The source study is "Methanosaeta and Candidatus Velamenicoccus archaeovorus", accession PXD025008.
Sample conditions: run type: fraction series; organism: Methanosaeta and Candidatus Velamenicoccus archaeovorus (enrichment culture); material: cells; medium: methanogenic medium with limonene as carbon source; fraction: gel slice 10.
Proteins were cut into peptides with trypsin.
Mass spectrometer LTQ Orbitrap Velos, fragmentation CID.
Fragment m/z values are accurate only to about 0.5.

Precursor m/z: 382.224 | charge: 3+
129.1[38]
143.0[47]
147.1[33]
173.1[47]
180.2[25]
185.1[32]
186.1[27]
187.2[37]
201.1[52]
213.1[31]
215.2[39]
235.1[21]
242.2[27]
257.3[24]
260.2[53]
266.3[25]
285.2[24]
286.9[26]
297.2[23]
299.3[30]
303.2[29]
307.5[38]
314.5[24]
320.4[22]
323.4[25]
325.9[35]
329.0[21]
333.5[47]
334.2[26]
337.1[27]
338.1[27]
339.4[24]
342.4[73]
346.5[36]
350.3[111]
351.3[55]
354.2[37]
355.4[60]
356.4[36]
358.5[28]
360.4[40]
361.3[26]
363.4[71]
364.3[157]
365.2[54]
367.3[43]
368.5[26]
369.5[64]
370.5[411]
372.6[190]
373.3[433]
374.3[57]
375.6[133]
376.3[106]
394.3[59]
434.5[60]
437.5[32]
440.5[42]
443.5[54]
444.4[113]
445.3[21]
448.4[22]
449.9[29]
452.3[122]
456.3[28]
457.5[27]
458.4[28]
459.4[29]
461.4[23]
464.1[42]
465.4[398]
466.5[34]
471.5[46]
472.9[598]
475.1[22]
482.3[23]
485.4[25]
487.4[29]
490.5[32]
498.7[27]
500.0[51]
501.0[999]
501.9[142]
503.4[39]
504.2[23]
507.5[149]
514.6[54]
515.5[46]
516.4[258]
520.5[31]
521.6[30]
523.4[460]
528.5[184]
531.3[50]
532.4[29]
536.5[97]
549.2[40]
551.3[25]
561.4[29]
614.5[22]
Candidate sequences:
1. MNIRQEILK	doubtful, 35%
2. EAVTNVSALIK	doubtful, 25%
Measured neutral mass: 1143.650 Da
Fragment ions (first sequence): {"147.1": "y1", "260.2": "y2", "373.3": "y3", "507.5": "y8^2", "374.3": "y3+i"}